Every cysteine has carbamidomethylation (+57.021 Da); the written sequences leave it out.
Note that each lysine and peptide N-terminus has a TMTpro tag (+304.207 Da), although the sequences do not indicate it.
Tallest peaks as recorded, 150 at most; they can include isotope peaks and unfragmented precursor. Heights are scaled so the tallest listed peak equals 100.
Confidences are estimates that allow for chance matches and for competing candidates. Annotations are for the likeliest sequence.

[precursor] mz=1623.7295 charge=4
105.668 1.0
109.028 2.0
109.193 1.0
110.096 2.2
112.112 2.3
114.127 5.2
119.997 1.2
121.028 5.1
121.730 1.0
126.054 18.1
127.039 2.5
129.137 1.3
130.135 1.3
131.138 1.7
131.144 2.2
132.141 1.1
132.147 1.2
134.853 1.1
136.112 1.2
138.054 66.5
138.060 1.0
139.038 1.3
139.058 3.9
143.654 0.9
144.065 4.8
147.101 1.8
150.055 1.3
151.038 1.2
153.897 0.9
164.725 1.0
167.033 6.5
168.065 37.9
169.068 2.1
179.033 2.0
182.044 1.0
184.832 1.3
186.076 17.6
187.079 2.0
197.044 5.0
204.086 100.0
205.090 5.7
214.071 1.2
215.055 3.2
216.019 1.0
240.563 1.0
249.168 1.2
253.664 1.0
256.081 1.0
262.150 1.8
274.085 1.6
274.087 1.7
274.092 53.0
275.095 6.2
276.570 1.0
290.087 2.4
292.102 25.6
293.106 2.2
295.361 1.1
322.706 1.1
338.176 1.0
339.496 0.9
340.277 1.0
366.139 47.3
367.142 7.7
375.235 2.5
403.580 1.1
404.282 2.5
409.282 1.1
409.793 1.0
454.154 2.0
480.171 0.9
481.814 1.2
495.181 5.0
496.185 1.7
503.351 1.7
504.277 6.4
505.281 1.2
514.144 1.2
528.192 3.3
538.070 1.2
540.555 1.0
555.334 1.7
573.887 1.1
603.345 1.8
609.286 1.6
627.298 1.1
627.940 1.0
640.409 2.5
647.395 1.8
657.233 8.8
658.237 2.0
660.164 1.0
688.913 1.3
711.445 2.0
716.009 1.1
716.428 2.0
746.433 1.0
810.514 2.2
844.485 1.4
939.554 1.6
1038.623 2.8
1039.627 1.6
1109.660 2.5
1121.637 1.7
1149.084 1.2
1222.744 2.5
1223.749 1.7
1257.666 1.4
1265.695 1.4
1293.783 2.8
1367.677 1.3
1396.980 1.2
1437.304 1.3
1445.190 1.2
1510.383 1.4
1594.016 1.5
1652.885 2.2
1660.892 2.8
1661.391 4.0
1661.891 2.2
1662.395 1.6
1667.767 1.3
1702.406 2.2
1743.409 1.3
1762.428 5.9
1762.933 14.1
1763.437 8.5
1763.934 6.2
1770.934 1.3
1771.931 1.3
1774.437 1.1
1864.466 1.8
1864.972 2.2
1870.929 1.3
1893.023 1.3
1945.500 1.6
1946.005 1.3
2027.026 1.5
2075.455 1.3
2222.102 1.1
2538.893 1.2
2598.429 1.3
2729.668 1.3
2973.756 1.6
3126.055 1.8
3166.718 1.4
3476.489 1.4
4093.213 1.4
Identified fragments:
y2	262.150
y3	375.235
y4	504.277
y5	603.345
y6	716.428
y7	844.485
b1	404.282
b2	503.351
b3	640.409
b4	711.445
b5	810.514
b6	939.554
b7	1038.623
b8	1109.660
b8 2+	555.334
b9	1222.744
b10	1293.783
b10 2+	647.395
b11-H2O 2+	688.913
ox HexNAc fragment	138.054
ox HexNAc fragment	144.065
ox HexNAc-2H2O	168.065
ox HexNAc-H2O	186.076
ox HexNAc	204.086
ox NeuAc-H2O	274.092
ox NeuAc	292.102
ox HexHexNAc	366.139
ox Hex2HexNAc	528.192
ox HexHexNAcNeuAc	657.233
Y0 2+	1660.892
Y1 2+	1762.428
tag reporter	129.137
tag reporter	130.135
tag reporter	131.138
tag reporter	131.144
tag reporter	132.141
tag reporter	132.147
ox HexNAc fragment 13C	139.058
ox HexNAc-2H2O 13C	169.068
ox HexNAc-H2O 13C	187.079
ox HexNAc 13C	205.090
ox NeuAc-H2O 13C	275.095
ox NeuAc 13C	293.106
ox HexHexNAc 13C	367.142
y4 13C	505.281
ox HexHexNAcNeuAc 13C	658.237
b7 13C	1039.627
b9 13C	1223.749
Y0 2+ 13C	1661.391
Y0 2+ 13C2	1661.891
Y0 2+ 13C3	1662.395
Y1 2+ 13C	1762.933
Y1 2+ 13C2	1763.437
Y1 2+ 13C3	1763.934
Best hit: VVHAVEVALATFNAESNGSYLQLVEISR plus an N-glycan near 3171 Da; its composition is open, 90%
Precursor neutral mass: 6490.889 Da

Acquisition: The sample was taken from Homo sapiens. Sample conditions: strain: SW1990; material: pancreatic cancer cells. Digested with trypsin. Instrument used: Orbitrap Exploris 480. Fragmentation used: HCD.